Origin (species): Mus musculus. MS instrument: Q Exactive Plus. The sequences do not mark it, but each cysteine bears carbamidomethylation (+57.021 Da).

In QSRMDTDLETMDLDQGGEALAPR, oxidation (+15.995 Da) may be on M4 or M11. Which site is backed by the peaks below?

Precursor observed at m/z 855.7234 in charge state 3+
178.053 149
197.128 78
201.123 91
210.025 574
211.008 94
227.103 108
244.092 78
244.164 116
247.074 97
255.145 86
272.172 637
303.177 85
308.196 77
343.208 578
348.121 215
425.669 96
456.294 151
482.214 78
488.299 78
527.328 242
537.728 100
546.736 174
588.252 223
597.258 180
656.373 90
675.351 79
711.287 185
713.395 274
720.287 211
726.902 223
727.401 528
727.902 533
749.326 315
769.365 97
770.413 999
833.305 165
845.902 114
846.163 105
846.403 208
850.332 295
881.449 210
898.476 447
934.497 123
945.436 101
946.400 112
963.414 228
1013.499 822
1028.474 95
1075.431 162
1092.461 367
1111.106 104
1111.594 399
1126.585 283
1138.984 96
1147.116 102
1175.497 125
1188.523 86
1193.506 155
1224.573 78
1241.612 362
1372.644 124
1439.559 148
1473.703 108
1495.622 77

M4 is the modified position, so the peptide reads QSRM[Oxidation]DTDLETMDLDQGGEALAPR. For b7 at 850.332, b8 at 963.414 and b9 at 1092.461, M4 gives a match and placement on M11 gives none.

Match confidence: firm
Assigned peaks: int. DQ (244.092), int. MD (247.074), y2-17 (255.145), y2 (272.172), y3 (343.208), int. TMD (348.121), b7^2 (425.669), y4 (456.294), b8^2 (482.214), y5 (527.328), b9-18^2 (537.728), b9^2 (546.736), b10-18^2 (588.252), b10^2 (597.258), y6 (656.373), b12-18^2 (711.287), y7 (713.395), b12^2 (720.287), y8 (770.413), b7-17 (833.305), b7 (850.332), y9-17 (881.449), y9 (898.476), b8-17 (946.400), b8 (963.414), y10 (1013.499), b9-64 (1028.474), b9-17 (1075.431), b9 (1092.461), y11 (1126.585), b21-17^2 (1138.984), b10 (1193.506), y12-17 (1224.573), y12 (1241.612), y13 (1372.644), b12 (1439.559), y14 (1473.703)